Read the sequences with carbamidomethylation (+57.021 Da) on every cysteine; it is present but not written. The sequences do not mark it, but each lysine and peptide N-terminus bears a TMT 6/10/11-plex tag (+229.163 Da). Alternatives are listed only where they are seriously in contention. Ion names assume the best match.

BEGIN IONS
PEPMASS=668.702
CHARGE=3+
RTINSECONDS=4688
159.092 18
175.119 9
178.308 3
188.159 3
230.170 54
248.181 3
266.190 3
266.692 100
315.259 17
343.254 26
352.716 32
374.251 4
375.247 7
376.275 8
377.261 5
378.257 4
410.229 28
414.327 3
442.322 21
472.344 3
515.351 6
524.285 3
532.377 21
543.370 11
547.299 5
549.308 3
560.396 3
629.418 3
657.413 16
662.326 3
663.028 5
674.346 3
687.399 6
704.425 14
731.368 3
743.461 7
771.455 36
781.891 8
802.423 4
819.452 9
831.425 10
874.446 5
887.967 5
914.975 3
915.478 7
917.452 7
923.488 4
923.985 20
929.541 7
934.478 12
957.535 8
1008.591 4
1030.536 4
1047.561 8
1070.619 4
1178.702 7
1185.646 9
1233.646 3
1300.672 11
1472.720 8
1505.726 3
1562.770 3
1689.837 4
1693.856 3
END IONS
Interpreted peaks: y1 +R (175.119), y2 +K (532.377), y2^2 (266.692), y4 +GD (704.425), y4^2 (352.716), y5 +D (819.452), y5^2 (410.229), y6 +D (934.478), y7 +L (1047.561), y7^2 (524.285), y8 +W (1233.646), y9^2 +N (674.346), y10^2 +N (731.368), y11 +T (1562.770), y11^2 (781.891), y12^2 +V (831.425), b1 +I (343.254), b2 +V (442.322), b3 +T (543.370), b4 +N (657.413), b5 +N (771.455), b6 +W (957.535), b7 +L (1070.619), b8 +D (1185.646), b9 +D (1300.672), b11 +GD (1472.720), y2-NH3 (515.351), y4-NH3 (687.399), y5-NH3 (802.423), y6-NH3 (917.452), y7-NH3 (1030.536), a1 (315.259), a2 (414.327), a4 (629.418), a5 (743.461), a6 (929.541), prec-NH3^3 (663.028), imm W (159.092), tag ion (230.170)
Candidates, best first:
1) IVTNNWLDDGDKR, confident, 99%
Mods: only the fixed ones
Elemental formula: C82[13C]8H144N22[15N]2O27
Calculated mass: 2003.0842 Da
Intensity explained: 82%
Backbone bonds with an ion: 11 of 12
From protein: Bifunctional epoxide hydrolase 2 (Ephx2, P34914)
Location: 121-133
Species: Mus musculus
Precursor neutral mass: 2003.084 Da
Termini: one end was not made by the enzyme
Stretches of unproven order: G10-D11

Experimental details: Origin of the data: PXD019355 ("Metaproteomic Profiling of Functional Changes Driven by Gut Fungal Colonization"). Organism: Mus musculus. Recorded for this sample: material: jejunal tissue. Protease: trypsin. Spectra from Orbitrap Fusion Lumos, fragmentation method HCD.